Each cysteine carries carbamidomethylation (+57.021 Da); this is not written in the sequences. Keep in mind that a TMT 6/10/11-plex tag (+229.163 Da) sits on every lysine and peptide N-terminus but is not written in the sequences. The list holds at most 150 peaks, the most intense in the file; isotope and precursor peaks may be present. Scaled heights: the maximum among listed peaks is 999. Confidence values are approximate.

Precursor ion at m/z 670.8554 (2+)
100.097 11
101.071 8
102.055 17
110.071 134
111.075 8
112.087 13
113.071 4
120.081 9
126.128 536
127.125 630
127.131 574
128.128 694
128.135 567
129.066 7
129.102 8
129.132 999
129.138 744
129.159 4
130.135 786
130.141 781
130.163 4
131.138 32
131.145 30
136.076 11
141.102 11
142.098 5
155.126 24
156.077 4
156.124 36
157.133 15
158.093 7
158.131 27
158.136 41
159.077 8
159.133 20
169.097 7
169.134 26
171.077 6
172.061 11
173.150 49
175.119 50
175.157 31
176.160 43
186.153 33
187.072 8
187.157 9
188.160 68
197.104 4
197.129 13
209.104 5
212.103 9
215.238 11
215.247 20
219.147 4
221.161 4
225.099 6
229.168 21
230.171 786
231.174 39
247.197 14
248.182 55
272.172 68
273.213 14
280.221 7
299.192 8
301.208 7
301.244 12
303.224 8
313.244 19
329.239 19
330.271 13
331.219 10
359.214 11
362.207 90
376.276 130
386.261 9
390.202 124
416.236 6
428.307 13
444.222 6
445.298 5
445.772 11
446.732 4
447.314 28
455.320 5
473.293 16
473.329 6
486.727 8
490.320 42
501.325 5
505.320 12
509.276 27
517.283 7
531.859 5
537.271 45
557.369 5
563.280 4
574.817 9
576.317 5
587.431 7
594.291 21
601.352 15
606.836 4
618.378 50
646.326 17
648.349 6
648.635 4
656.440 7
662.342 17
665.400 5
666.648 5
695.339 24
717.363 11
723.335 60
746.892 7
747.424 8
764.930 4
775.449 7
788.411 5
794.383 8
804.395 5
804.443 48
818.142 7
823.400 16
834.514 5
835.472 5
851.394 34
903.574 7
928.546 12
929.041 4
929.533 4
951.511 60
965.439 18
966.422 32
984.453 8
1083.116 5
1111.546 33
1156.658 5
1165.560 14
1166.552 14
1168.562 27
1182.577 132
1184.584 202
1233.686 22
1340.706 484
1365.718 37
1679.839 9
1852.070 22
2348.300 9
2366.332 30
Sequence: CFGEQNK (confident)
Mods: only the fixed ones | Theoretical neutral mass: 1339.6960 Da | Precursor mass error: +0.2 ppm | Intensity explained: 81% | Bond coverage: 6 of 6 | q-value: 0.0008 | From protein: Aminoacyl tRNA synthase complex-interacting multifunctional protein 2 (AIMP2, Q13155) | Location: 168-174 | Neutral mass: 1339.696 Da | Order not shown by the fragments: none
Identified fragments: [(101.071, "immonium Q"), (102.055, "immonium E"), (120.081, "immonium F"), (126.128, "reporter"), (127.125, "reporter"), (127.131, "reporter"), (128.128, "reporter"), (128.135, "reporter"), (129.132, "reporter"), (129.138, "reporter"), (130.135, "reporter"), (130.141, "reporter"), (131.138, "reporter"), (131.145, "reporter"), (230.171, "tag ion"), (231.174, "tag ion M+1"), (362.207, "a1"), (376.276, "y1"), (390.202, "b1"), (473.293, "y2-NH3"), (490.320, "y2"), (509.276, "a2"), (537.271, "b2"), (594.291, "b3"), (601.352, "y3-NH3"), (618.378, "y3"), (662.342, "parent-NH3^2"), (695.339, "a4"), (723.335, "b4"), (747.424, "y4"), (804.443, "y5"), (823.400, "a5"), (851.394, "b5"), (951.511, "y6"), (965.439, "b6"), (1340.706, "parent")]

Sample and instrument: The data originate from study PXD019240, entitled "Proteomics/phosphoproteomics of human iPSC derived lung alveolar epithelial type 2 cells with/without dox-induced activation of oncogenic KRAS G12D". The biological source of the sample is Homo sapiens. The sample: strain: iPSC line with NKX2-1 GFP and SFTPC tdTomato reporters; material: iPSC-derived alveolar epithelial type 2 cells; genotype: doxycycline-inducible KRAS G12D in AAVS1; extract: whole proteome; tmt mix: doxycycline vs vehicle. Digestion of the proteins employed trypsin. The mass spectrometer was Q Exactive HF-X. Peaks come from MaxQuant's processed lists, in which most multiply charged fragments are given as 1+.